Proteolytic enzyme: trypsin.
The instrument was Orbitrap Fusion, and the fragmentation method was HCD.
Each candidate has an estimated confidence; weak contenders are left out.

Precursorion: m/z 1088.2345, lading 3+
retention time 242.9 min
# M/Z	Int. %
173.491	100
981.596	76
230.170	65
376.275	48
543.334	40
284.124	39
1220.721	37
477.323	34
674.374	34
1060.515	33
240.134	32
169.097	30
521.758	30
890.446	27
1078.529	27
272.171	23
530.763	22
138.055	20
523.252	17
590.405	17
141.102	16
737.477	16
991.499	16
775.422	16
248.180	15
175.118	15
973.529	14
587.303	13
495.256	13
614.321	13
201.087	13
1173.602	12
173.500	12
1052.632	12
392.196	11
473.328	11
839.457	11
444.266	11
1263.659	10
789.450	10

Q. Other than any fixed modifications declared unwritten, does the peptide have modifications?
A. Yes, this peptide has a TMT 6/10/11-plex tag on the N-terminus and a TMT 6/10/11-plex tag on K27.

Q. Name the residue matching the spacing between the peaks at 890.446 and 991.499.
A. A gap of 101.053 fits threonine (T), residue mass 101.048.

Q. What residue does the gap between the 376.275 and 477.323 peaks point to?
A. The match is threonine (T): gap 101.048, residue mass 101.048.

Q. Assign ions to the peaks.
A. y1+ +K(+229.16) at 376.275, y2+ +T at 477.323, y3+ +I at 590.405, y4+ +F at 737.477, y6+ +PF at 981.596, y7+ +A at 1052.632, y9+ +PA at 1220.721, b2+ +(+229.16)-DV at 444.266, b3+ +V at 543.334, b4+ +M at 674.374, b5+ +T at 775.422, b6+ +D at 890.446, b7+ +T at 991.499, b8+ +S at 1078.529, b8-H2O+ at 1060.515, b9-H2O+ at 1173.602, PA-CO internal at 141.102, PA internal at 169.097, AE internal at 201.087, PAA internal at 240.134, PGE internal at 284.124, PFF internal at 392.196, PAAPGE internal at 523.252, whole tag at 230.170

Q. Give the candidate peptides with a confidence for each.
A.
  (+229.16)-DVVMTDTSIAEEPAAPGEPAAPFFITK(+229.16)	99%

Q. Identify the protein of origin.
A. Titin (A0A8D0P1X1), residues 1016 to 1042; the same sequence is also encoded elsewhere (other genes: 31).

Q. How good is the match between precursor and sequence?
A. Calc. m/z 1088.2368, error -2.1 ppm.

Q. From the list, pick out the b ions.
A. b2, b3, b4, b5, b6, b7 and b8.